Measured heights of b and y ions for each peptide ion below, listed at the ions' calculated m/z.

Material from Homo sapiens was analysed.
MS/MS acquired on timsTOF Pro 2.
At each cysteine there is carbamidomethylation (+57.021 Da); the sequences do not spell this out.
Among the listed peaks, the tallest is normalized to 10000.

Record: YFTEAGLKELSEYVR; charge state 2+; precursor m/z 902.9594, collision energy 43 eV
412.187	5591 "b3";
437.251	6558 "y3";
653.325	5483 "y5";
669.288	10000 "b6";
895.452	2903 "y7";
1023.547	4194 "y8";
1039.510	4731 "b9";
1136.631	2795 "y9"

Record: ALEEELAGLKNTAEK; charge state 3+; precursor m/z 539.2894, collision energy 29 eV
314.171	2000 "b3";
347.193	2172 "y3";
448.240	5142 "y4";
466.264	5371 "y9^2";
522.806	5142 "y10^2";
562.283	2571 "y5";
587.327	5601 "y11^2";
651.849	3828 "y12^2";
685.340	2800 "b6";
690.378	2742 "y6";
716.370	6514 "y13^2";
772.912	7427 "y14^2";
803.462	3772 "y7";
860.484	10000 "y8";
931.521	2800 "y9";
1044.605	2229 "y10";
1173.647	571 "y11"

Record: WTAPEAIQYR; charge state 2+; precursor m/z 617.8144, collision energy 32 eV
288.134	10000 "b2";
579.325	2111 "y4";
650.362	7222 "y5";
779.405	6333 "y6";
876.457	6221 "y7";
947.495	4333 "y8";
1048.542	3555 "y9"

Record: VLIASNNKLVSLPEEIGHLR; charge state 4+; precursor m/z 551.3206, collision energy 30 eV
475.756	6582 "y8^2";
482.283	5762 "y4";
532.298	4619 "y9^2";
595.367	8672 "y5";
724.410	10000 "y6";
840.494	3545 "b8";
853.453	1772 "y7";
903.497	1202 "y16^2";
950.505	7656 "y8";
953.578	2722 "b9";
1052.646	2722 "b10";
1150.621	3860 "y10";
1249.690	2216 "y11"

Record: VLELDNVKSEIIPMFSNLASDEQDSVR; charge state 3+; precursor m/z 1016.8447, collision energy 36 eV
361.219	6665 "y3";
476.246	3174 "y4";
604.305	3015 "y5";
617.289	7700 "y11^2";
620.843	6431 "b11^2";
660.805	8335 "y12^2";
684.356	3809 "b6";
725.911	5161 "b13^2";
733.348	5161 "y6";
734.339	10000 "y13^2";
848.374	5317 "y7";
848.386	6431 "y15^2";
908.482	3809 "b16^2";
911.520	3809 "b8";
935.406	2778 "y8";
965.503	4683 "b17^2";
1006.444	5317 "y9";
1022.045	5479 "b18^2";
1025.991	3254 "y18^2";
1057.564	5078 "b19^2";
1069.507	4126 "y19^2";
1101.080	2937 "b20^2";
1119.528	3491 "y10";
1127.594	2937 "b10";
1158.593	4761 "b21^2";
1223.115	1984 "b22^2";
1233.571	3413 "y11";
1240.678	2380 "b11";
1320.603	7222 "y12";
1353.762	5161 "b12";
1695.764	1825 "y15"

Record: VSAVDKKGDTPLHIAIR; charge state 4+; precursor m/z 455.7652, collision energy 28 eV
288.203	1455 "y2";
305.195	4666 "y5^2";
359.240	8848 "y3";
410.264	4727 "y7^2";
460.787	2849 "y8^2";
472.324	7939 "y4";
501.267	2061 "b10^2";
546.812	5938 "y10^2";
609.383	10000 "y5";
610.859	2485 "y11^2";
674.907	5151 "y12^2";
722.467	3091 "y6";
731.407	2546 "b14^2";
732.420	6909 "y13^2";
781.954	3333 "y14^2";
819.520	4424 "y7";
920.568	2969 "y8";
1035.595	3455 "y9";
1092.616	2849 "y10"

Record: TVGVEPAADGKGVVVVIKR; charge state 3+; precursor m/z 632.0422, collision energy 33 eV
258.145	3469 "b3";
416.298	3945 "y3";
486.256	1973 "b5";
515.366	2380 "y4";
620.890	1497 "y12^2";
654.346	3674 "b7";
704.935	8164 "y14^2";
713.503	4626 "y6";
769.457	10000 "y15^2";
812.572	4490 "y7";
847.502	4421 "y17^2";
869.593	3674 "y8";
997.688	4490 "y9";
1054.709	3062 "y10";
1169.736	3809 "y11";
1311.811	2313 "y13"

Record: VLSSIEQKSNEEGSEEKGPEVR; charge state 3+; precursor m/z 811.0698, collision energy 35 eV
300.192	6450 "b3";
343.203	4204 "y6^2";
387.224	5435 "b4";
500.283	2463 "y4";
500.308	4927 "b5";
544.273	4856 "y10^2";
557.304	10000 "y5";
608.794	4058 "y11^2";
629.350	2610 "b6";
672.836	4565 "b12^2";
673.315	3696 "y12^2";
685.399	4204 "y6";
730.337	4565 "y13^2";
744.862	6089 "b14^2";
757.409	3115 "b7";
773.853	4348 "y14^2";
809.384	7246 "b15^2";
814.442	6665 "y7";
837.900	5146 "y15^2";
885.504	797 "b8";
901.929	3550 "y16^2";
943.484	6523 "y8";
966.451	6304 "y17^2";
966.463	3623 "b18^2";
1022.993	3767 "y18^2";
1030.516	2029 "y9";
1066.509	6230 "y19^2";
1079.511	6885 "b20^2";
1086.579	3696 "b10";
1087.538	1957 "y10";
1110.025	5288 "y20^2";
1215.622	3262 "b11";
1216.580	2174 "y11";
1546.698	2681 "y14"